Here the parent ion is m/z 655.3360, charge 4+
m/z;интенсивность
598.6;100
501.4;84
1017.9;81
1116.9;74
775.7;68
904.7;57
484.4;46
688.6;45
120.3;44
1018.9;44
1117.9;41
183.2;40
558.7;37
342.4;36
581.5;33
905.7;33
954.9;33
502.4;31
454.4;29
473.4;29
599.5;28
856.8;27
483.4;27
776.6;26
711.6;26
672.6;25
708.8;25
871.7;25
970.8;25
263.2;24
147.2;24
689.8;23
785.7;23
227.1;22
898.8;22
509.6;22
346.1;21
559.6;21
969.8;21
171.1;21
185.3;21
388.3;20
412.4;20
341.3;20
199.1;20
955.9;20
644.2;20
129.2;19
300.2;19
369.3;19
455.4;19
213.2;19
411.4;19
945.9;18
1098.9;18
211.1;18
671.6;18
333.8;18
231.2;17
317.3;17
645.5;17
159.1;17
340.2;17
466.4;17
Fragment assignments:
147.2 → y1
317.3 → y3
454.4 → y4
688.6 → y6
775.7 → y7
904.7 → y8
1017.9 → y9
509.6 → y9^2
644.2 → y12^2
708.8 → y13^2
954.9 → y17^2
501.4 → b5
598.6 → b6
711.6 → b7
671.6 → y6-17
1098.9 → y10-18
369.3 → b4-18
483.4 → b5-18
581.5 → b6-17
1116.9 → y10 or y20^2
120.3 → imm F
502.4 → b5 iso1
599.5 → b6 iso1
689.8 → y6 iso1
776.6 → y7 iso1
905.7 → y8 iso1
1018.9 → y9 iso1
ID: TGIDNPIFDTEEGIVLESPHHAVK
Posterior probability: 0.99
Chemical formula: C116H180N30O39; Calculated mass: 2617.3024 Da; Error: +4.8 ppm; Bonds covered: 12 of 23

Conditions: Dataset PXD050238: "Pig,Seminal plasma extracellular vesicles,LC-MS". Sample: Sus scrofa domesticus. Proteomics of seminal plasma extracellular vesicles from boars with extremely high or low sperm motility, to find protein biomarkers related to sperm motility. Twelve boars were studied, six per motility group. Sample conditions: strain: Yorkshire; material: seminal plasma extracellular vesicles; extract: ultracentrifugation-isolated vesicles, urea lysis, FASP trypsin digest. The digestion used trypsin. Fragment spectra were generated by HCD and measured on Orbitrap Fusion. Fragment m/z values are accurate only to about 0.5.